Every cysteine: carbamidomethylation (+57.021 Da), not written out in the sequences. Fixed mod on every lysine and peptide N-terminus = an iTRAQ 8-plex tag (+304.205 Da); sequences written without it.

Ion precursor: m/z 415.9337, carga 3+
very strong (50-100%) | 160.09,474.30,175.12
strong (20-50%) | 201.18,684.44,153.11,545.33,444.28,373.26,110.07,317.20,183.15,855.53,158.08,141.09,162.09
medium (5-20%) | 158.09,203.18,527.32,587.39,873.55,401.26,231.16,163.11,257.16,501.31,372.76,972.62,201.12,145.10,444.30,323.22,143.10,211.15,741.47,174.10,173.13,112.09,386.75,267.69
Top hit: RTPITVVR
How sure: confident, 99%
Chemical formula: C48[13C]7H100N17[15N]O14; Error: -6.3 ppm; Bond coverage: 7 of 7; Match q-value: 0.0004; Protein match: Gelsolin (Gsn, P13020); Order not fixed by the main ion series: none
Explained peaks: 175.12 -> y1 +R, 373.26 -> y3 +VV, 474.30 -> y4 +T, 587.39 -> y5 +I, 684.44 -> y6 +P, 231.16 -> b1^2 +R, 386.75 -> b4^2 +TPI, 873.55 -> b5 +T, 972.62 -> b6 +V, 158.09 -> y1-NH3, 257.16 -> y2-NH3, 545.33 -> b2-NH3, 855.53 -> b5-H2O

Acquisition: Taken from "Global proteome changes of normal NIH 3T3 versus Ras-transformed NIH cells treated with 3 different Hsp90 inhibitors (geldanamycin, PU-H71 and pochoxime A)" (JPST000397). The material is from Mus musculus. Recorded for this sample: material: cultured fibroblast cells; time: 24 h treatment; medium: DMEM with 10% fetal bovine serum; mixed in run: normal NIH-3T3 and Ras-transformed NIH-3T3 cells treated with vehicle (DMSO), geldanamycin, PU-H71 or pochoxime A. Proteins were cut into peptides with trypsin. Recorded on TripleTOF 5600.